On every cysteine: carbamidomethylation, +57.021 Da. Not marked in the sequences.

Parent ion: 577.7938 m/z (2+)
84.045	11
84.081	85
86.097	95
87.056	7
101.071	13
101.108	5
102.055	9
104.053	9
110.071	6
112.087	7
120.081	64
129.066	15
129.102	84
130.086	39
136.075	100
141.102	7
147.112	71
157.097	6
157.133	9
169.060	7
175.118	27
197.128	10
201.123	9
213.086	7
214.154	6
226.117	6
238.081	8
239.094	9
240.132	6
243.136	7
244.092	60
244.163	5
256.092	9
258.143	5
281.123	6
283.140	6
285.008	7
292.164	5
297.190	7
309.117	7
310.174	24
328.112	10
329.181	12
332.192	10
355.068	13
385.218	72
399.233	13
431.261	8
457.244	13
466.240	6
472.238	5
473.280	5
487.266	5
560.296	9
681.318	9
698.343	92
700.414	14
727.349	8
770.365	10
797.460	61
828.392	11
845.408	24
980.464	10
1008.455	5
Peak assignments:
ion	m/z
y1 +K	147.112
y2 +Y	310.174
y3 +F	457.244
y6 +PTD	770.365
b3 +RLD	385.218
b5^2 +PT	292.164
b6 +D	698.343
b7 +F	845.408
y1-18	129.102
y1-17	130.086
y8-18	980.464
b6-17	681.318
b7-17	828.392
int. DP	213.086
immonium K-17	84.081
immonium L/I	86.097
immonium K	101.108
immonium R-17	112.087
immonium F	120.081
immonium Y	136.075
Rank 1: RLDPTDFYK
Certainty: confident, 99%
Modified residues: none
Precursor error: -3.2 ppm
Bond coverage: 5 of 8
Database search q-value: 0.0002
From protein: Penicillin-binding protein 1A (mrcA, A0A0K2GID9)
Species: Nitrospira moscoviensis
Precursor neutral mass: 1153.573 Da
Order not fixed by the main ion series: R1-D3, P4-T5

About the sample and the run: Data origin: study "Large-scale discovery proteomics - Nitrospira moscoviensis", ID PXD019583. The biological source of the sample is Nitrospira moscoviensis. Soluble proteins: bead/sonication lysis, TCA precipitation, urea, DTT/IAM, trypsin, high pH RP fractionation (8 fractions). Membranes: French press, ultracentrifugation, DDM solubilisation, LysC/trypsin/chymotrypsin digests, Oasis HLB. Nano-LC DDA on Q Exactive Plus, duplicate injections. The sample: run type: fraction series; strain: M-1; genome: NZ_CP011801.1; material: cells; medium: NOB mineral salts medium with nitrite; setting: membrane bioreactor, steady state; extract: soluble protein fraction, high pH reversed-phase fractionated; fraction: high pH fraction 3. Enzymatic digestion was performed using trypsin.